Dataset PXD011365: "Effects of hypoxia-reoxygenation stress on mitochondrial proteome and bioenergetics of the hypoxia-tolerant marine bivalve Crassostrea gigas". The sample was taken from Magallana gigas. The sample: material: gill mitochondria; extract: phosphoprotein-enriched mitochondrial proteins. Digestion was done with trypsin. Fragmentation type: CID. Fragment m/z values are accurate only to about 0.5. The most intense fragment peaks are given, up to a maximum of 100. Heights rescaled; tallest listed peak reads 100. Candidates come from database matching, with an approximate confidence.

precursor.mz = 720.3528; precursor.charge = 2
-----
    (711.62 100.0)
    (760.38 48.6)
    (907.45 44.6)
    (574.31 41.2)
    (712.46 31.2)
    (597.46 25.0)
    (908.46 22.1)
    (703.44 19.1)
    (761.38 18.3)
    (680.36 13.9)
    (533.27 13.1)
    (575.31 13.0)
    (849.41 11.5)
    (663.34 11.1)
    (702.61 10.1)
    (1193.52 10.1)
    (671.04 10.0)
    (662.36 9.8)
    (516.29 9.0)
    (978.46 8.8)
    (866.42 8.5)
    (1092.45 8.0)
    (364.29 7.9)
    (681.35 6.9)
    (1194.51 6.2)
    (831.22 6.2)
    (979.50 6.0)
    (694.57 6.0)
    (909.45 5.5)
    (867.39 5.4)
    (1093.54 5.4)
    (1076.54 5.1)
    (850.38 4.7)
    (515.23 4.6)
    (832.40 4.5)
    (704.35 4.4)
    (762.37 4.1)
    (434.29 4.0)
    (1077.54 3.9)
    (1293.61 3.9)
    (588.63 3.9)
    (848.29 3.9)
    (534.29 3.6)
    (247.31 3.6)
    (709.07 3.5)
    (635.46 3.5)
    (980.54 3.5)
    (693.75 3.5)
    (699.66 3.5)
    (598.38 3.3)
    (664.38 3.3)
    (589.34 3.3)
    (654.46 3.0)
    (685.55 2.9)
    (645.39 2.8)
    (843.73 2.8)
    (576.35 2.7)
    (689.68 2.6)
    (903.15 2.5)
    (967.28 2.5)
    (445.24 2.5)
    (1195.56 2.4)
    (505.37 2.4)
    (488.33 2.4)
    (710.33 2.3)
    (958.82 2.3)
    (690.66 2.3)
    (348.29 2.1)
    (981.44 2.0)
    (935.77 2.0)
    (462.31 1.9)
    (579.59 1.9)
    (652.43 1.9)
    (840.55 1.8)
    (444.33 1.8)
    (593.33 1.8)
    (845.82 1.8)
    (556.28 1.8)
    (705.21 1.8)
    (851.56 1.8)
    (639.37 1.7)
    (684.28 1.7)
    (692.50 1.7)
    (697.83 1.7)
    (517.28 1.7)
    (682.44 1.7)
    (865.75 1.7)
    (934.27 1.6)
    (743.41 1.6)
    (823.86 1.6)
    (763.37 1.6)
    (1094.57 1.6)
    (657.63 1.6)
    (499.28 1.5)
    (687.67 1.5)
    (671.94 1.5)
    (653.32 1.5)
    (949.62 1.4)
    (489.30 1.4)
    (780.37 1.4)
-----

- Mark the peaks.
  364.29: y3; 574.31: y5; 703.44: y6; 760.38: y7; 907.45: y8; 978.46: y9; 1092.45: y10; 1193.52: y11; 597.46: y11++; 671.04: y12++; 348.29: b3; 533.27: b5; 680.36: b6; 866.42: b8; 1076.54: b10; 1293.61: b12; 445.24: b4-NH3; 515.23: b5-H2O; 516.29: b5-NH3; 662.36: b6-H2O; 663.34: b6-NH3; 849.41: b8-NH3; 434.29: a4; 505.37: a5; 711.62: prec-H2O++; 517.28: b5-NH3 M+1; 534.29: b5 M+1; 575.31: y5 M+1; 664.38: b6-NH3 M+1; 681.35: b6 M+1; 704.35: y6 M+1; 761.38: y7 M+1; 850.38: b8-NH3 M+1; 867.39: b8 M+1; 908.46: y8 M+1; 979.50: y9 M+1; 1077.54: b10 M+1; 1093.54: y10 M+1; 1194.51: y11 M+1

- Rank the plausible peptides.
  VFTNAFGEPLGC(cam)K - secure

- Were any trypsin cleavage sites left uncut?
  No, none.